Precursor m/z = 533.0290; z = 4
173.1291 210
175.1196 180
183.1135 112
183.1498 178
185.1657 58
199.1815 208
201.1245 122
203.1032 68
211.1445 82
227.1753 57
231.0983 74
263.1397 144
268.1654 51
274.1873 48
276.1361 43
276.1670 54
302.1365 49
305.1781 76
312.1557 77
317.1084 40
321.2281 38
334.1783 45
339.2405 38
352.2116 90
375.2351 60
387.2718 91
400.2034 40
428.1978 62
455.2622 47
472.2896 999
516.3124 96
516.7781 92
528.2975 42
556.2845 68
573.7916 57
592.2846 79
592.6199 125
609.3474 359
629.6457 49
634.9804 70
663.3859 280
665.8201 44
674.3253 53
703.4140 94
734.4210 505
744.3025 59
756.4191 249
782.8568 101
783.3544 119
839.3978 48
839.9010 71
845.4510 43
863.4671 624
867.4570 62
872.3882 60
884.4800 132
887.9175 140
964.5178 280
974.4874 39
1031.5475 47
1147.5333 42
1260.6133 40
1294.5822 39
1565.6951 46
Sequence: ILKPLGC[+57.0215]SNDFQFHPVTR [secure, 99%]
Modifications: carbamidomethylation on C7
Molecular formula: C96H149N27O26S
Precursor mass error: -0.9 ppm
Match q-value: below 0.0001
Protein: Beta-lactamase-related domain-containing protein (FUG_LOCUS18735, A0A2H3GP30)
Protein positions: 200-217
Taxon: Gibberella zeae
Measured neutral mass: 2128.087 Da
Explained peaks:
internal VT-CO: 173.1291
y(1): 175.1196
internal VT-H2O: 183.1135
internal PL-CO: 183.1498
a(2): 199.1815
internal VT: 201.1245
internal PL: 211.1445
b(2): 227.1753
internal PLG: 268.1654
internal FQ: 276.1361
y(2): 276.1670
y(5)²⁺: 305.1781
internal SND: 317.1084
internal LKP: 339.2405
y(3): 375.2351
internal PLGC[+57.0215]: 428.1978
y(4)-NH3: 455.2622
y(4): 472.2896
y(9)²⁺: 573.7916
y(15)³⁺: 592.2846
y(15)³⁺ isotope: 592.6199
y(5): 609.3474
y(16)³⁺: 634.9804
y(11)-NH3²⁺: 665.8201
y(11)²⁺: 674.3253
y(6): 756.4191
y(13)²⁺: 782.8568
y(13)²⁺ isotope: 783.3544
y(14)²⁺: 839.3978
y(14)²⁺ isotope: 839.9010
y(7)-NH3: 867.4570
y(7): 884.4800
y(15)²⁺: 887.9175
y(8): 1031.5475
y(10): 1260.6133

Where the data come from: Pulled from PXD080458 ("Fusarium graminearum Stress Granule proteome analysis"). Organism of origin: Fusarium graminearum. Recorded for this sample: extract: stress granule-enriched fraction. Protease: trypsin. Which instrument? Q Exactive.